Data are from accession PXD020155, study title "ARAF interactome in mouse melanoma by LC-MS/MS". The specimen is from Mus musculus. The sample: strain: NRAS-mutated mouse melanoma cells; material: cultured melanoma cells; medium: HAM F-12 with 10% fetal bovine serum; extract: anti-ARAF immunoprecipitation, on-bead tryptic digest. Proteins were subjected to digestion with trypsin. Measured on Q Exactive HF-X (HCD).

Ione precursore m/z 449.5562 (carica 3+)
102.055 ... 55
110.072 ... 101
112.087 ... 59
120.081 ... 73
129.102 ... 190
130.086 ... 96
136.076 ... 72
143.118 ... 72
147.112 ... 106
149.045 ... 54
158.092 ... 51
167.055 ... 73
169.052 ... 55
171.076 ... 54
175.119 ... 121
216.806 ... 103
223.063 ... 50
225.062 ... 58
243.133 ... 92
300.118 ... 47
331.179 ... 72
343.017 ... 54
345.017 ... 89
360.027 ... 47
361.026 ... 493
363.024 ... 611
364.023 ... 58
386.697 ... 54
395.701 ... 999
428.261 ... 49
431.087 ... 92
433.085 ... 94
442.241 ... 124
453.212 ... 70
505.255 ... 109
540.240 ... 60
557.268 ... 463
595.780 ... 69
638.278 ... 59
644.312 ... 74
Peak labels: 102.055: imm E; 112.087: imm R-NH3; 158.092: y1-NH3; 175.119: y1; 331.179: y5²⁺; 386.697: y6-H2O²⁺; 395.701: y6²⁺; 442.241: b4; 453.212: y7²⁺; 505.255: y4; 540.240: b5-NH3; 557.268: b5; 595.780: y10²⁺
Peptide call: RGLDDERGSWR, probability 99%
Modifications: none
Matched intensity: 43%
Bond coverage: 6 of 10
From protein: Eukaryotic translation initiation factor 3 subunit A (Eif3a, P23116)
Species: Mus musculus
Observed mass: 1345.647 Da
Residues the ladder does not order: G2-D4, G8-W10